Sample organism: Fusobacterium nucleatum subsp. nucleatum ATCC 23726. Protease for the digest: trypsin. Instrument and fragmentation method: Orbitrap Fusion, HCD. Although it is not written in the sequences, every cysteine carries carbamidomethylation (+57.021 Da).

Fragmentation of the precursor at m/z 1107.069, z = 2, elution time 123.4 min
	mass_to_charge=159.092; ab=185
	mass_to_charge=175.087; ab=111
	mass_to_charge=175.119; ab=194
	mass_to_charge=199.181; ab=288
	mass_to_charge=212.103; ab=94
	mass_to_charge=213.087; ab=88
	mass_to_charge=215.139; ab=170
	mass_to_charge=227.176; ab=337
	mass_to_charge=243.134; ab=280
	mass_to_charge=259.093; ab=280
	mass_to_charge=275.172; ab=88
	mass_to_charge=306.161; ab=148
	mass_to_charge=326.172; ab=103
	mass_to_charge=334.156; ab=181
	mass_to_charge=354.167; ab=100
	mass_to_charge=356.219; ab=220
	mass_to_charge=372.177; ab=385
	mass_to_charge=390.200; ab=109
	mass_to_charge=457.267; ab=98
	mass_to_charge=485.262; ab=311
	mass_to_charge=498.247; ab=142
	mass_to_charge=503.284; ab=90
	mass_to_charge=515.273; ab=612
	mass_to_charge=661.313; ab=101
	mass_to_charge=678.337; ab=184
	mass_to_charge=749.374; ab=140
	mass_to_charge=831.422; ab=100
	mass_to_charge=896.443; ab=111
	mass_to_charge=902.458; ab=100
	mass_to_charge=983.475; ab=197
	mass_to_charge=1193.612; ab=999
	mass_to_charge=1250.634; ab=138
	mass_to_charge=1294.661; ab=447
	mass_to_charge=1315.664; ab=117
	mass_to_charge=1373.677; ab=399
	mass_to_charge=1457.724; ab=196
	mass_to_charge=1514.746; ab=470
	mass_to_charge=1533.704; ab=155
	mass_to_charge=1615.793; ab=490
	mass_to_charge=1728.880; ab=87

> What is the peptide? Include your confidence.
- ILEEITGYTPISFAYPWGR - near certain

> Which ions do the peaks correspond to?
159.092 → W immonium
175.119 → y1
199.181 → a2
215.139 → int IT
227.176 → b2
243.134 → int LE
259.093 → int EE
354.167 → int LEE-H2O
356.219 → b3
372.177 → int LEE
457.267 → a4
485.262 → b4
498.247 → y4-NH3
515.273 → y4
661.313 → y5-NH3
678.337 → y5
749.374 → y6
896.443 → y7
983.475 → y8
1193.612 → y10
1294.661 → y11
1457.724 → y12
1514.746 → y13
1615.793 → y14
1728.880 → y15

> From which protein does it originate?
Polysaccharide deacetylase (HMPREF0397_0556, D5RBH1), residues 260 to 278.

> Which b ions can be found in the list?
b2, b3 and b4.

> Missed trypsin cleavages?
No, none.

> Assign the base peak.
What appears at m/z 1193.612 is y10, namely the last 10 residues (PISFAYPWGR), charge 1+.